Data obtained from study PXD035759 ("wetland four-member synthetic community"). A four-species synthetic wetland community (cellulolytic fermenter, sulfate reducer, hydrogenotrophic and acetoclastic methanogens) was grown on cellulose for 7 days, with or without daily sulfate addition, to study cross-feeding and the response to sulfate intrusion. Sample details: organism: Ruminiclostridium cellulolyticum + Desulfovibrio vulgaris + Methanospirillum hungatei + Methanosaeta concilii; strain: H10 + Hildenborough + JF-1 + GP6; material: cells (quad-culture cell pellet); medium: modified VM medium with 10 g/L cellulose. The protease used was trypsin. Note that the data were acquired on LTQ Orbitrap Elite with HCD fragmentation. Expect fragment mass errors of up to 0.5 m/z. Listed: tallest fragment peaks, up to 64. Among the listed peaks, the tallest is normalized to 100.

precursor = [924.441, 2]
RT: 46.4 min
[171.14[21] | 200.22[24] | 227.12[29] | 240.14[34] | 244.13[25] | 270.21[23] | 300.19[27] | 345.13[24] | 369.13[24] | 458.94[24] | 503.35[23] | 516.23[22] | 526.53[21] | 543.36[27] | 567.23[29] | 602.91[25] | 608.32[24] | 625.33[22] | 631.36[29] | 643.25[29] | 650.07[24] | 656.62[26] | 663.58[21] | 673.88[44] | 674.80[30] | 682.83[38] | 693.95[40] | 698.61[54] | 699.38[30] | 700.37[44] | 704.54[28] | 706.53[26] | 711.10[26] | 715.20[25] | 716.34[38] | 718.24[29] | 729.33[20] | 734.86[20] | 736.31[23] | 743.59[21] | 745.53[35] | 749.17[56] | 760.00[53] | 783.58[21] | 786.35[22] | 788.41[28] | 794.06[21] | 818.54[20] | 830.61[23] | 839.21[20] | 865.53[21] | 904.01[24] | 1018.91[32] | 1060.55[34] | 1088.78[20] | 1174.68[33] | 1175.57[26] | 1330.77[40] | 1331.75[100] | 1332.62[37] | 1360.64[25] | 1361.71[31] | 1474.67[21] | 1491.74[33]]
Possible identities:
* GTVVMWNWENQDQLK, more likely than not, 80%
Fragment assignments:
240.14: b3-H2O
503.35: y4
631.36: y5
745.53: y6
788.41: b7
1060.55: y8
1174.68: y9
1175.57: y9 13C
1360.64: y10
1474.67: y11-NH3
1491.74: y11